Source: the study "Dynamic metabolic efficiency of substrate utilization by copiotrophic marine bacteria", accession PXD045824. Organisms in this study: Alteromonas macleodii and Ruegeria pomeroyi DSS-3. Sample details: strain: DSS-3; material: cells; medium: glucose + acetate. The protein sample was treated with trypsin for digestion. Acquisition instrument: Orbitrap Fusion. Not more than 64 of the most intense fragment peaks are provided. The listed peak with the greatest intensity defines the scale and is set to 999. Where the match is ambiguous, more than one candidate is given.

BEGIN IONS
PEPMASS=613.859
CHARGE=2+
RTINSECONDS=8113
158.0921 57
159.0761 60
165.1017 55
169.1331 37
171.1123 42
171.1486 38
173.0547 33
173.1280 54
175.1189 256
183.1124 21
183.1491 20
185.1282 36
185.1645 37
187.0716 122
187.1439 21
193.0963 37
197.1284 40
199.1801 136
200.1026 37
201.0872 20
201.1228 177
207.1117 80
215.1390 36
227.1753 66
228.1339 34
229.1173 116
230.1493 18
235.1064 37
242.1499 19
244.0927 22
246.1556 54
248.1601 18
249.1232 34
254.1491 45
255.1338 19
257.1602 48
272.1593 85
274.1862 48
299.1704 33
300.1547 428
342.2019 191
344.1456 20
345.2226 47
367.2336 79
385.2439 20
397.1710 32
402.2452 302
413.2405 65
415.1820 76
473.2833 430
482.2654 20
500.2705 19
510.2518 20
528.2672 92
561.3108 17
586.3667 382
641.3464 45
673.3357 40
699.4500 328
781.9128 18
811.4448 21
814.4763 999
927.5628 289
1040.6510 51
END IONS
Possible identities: {"ADLIDLLAGAVR": "99%"}
Molecular formula: C54H95N15O17
Theoretical neutral mass: 1225.7030 Da
Matched intensity: 82%
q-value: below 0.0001
Source protein: 3-hydroxybenzoate 6-hydroxylase (nahG, Q5LQI0)
Organism: Ruegeria pomeroyi
Measured neutral mass: 1225.703 Da
Stretches of unproven order: A1-D2
Identified fragments:
  158.0921 y1-NH3
  159.0761 a2
  171.1123 internal AV
  175.1189 y1
  185.1282 internal LA
  187.0716 b2
  199.1801 internal LI-CO
  200.1026 internal AGA
  201.1228 internal DL-CO
  227.1753 internal LI
  228.1339 internal GAV
  229.1173 internal DL
  242.1499 internal LAG
  257.1602 y2-NH3
  272.1593 a3
  274.1862 y2
  299.1704 internal AGAV
  300.1547 b3
  342.2019 internal DLI
  345.2226 y3
  385.2439 a4
  402.2452 y4
  413.2405 b4
  473.2833 y5
  500.2705 a5
  510.2518 b5-H2O
  528.2672 b5
  586.3667 y6
  641.3464 b6
  699.4500 y7
  814.4763 y8
  927.5628 y9
  1040.6510 y10